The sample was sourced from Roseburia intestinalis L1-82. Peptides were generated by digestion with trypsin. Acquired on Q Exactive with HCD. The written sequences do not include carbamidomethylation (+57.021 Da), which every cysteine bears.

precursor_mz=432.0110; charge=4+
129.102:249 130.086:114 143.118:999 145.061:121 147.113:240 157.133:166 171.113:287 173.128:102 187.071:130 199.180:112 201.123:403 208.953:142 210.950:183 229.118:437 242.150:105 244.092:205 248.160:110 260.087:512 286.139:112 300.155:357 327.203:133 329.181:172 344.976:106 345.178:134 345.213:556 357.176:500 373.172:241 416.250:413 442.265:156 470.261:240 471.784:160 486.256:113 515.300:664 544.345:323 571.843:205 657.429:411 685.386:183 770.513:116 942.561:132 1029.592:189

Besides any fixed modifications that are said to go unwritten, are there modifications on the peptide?
No, none.

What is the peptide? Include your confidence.
GIIDAILSGDILKAPTK
Confidence in the match: very high, 99%
Runners-up: none found

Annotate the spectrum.
129.10 -> y1-18, 130.09 -> y1-17, 143.12 -> a2, 145.06 -> int SG, 147.11 -> y1, 171.11 -> b2, 173.13 -> int LS-28, 187.07 -> int DA, 201.12 -> int LS, 229.12 -> int ID, 248.16 -> y2, 260.09 -> int SGD, 286.14 -> int GDI, 300.16 -> int IDA, 327.20 -> y3-18, 345.21 -> y3, 373.17 -> int LSGD, 416.25 -> y4, 442.27 -> a5, 470.26 -> b5, 471.78 -> y9^2+, 515.30 -> y10^2+, 544.35 -> y5, 571.84 -> y11^2+, 657.43 -> y6, 770.51 -> y7, 942.56 -> y9, 1029.59 -> y10

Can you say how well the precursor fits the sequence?
Theoretical m/z 432.0094; mass error +3.8 ppm.

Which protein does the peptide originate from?
Phosphoenolpyruvate carboxykinase (ATP) (pckA, C7GDF5), residues 451 to 467.

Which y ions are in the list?
y1, y2, y3, y4, y5, y6, y7, y9, y10 and y11.